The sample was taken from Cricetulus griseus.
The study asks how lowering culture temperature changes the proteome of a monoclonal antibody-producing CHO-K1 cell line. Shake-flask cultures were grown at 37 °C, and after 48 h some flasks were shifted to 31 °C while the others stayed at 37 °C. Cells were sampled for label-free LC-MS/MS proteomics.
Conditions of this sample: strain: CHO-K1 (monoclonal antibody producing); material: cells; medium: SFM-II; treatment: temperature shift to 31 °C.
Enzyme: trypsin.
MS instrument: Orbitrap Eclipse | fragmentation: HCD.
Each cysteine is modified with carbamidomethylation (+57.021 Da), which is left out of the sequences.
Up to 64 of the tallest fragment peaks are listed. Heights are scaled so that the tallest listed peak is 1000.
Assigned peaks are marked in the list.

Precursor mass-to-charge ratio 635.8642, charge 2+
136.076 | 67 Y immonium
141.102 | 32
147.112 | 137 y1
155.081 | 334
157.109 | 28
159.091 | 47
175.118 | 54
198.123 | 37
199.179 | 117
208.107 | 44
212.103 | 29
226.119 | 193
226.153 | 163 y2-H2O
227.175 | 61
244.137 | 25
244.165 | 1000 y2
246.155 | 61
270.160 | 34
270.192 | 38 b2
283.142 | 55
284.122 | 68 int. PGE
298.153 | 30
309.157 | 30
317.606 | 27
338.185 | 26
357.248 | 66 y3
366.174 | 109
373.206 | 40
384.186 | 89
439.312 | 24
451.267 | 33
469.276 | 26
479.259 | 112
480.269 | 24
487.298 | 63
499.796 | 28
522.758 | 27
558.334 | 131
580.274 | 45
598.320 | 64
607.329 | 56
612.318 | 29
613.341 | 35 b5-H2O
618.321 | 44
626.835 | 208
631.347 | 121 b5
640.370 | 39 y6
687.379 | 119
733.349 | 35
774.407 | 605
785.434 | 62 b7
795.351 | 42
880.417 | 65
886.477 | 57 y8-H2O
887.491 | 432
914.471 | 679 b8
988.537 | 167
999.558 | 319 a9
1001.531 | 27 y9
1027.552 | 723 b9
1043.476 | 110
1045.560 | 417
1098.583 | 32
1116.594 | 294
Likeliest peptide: RIPYTPGEIPK, 90%
Formula: C59H95N15O16
Monoisotopic mass: 1269.7081 Da
Error: +4.5 ppm
Bond coverage: 6 of 10
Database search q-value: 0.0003
Neutral mass: 1269.714 Da
Residues the ladder does not order: R1-I2, P3-T5, P6-G7
Apparently also in the isolation window: GPAGTLSEAQLAR, 2+, precursor 635.83. Ions: b2 155.08, y1 175.12, b3 226.12, y2 246.16, b5 384.19, y4 487.30, y5 558.33, y6 687.38, y7 774.41, y8 887.49, y9 988.54, y10 1045.56, y11 1116.59